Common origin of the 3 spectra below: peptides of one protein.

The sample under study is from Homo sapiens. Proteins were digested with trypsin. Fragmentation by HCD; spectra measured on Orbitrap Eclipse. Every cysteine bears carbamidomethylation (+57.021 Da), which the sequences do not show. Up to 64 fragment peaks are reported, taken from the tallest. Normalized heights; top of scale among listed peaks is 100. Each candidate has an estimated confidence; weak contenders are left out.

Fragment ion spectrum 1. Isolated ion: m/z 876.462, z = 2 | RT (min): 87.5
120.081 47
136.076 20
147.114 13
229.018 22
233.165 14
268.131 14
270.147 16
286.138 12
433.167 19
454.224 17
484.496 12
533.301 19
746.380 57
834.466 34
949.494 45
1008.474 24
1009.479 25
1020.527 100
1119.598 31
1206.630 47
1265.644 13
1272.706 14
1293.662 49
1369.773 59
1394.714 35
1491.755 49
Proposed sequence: LFPTSSVADSTLGSLTR, 99%
Assigned peaks:
120.081	F immonium
233.165	a2+
268.131	internal-PTS-H2O
286.138	internal-PTS
533.301	y5+
746.380	y15++
834.466	y8+
949.494	y9+
1020.527	y10+
1119.598	y11+
1206.630	y12+
1293.662	y13+
1394.714	y14+
1491.755	y15+

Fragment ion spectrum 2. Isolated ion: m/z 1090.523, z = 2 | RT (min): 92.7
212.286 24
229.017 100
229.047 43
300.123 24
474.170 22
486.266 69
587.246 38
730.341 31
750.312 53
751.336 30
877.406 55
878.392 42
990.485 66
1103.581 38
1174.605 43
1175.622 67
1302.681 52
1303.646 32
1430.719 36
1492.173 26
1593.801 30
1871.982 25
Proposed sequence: TCDPLYQQALLFDEGPQGK, 99%
Assigned peaks:
474.170	b4+
486.266	y5+
587.246	b5+
730.341	y7+
750.312	b6+
877.406	y8+
990.485	y9+
1103.581	y10+
1174.605	y11+
1302.681	y12+
1303.646	b11+
1430.719	y13+
1593.801	y14+

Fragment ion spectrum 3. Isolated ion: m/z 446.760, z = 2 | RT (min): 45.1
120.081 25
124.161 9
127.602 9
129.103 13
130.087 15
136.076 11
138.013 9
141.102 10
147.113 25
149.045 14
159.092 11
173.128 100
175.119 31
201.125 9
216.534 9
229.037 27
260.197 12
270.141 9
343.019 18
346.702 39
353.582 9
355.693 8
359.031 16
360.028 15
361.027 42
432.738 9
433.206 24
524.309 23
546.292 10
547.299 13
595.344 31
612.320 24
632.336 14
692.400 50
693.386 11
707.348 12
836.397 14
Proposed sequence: SLPATYIK, 98%
Assigned peaks:
129.103	y1-H2O+
130.087	y1-NH3+
136.076	Y immonium
147.113	y1+
173.128	a2+
201.125	b2+
260.197	y2+
346.702	y6++
433.206	internal-PATY
524.309	y4+
546.292	internal-PATYI
595.344	y5+
692.400	y6+

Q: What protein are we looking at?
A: Regulating synaptic membrane exocytosis protein 3 (RIMS3, Q9UJD0).

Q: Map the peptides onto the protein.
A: SLPATYIK (189-196), TCDPLYQQALLFDEGPQGK (217-235), LFPTSSVADSTLGSLTR (276-292).

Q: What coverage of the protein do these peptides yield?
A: 14% of the sequence (44 out of 308 residues).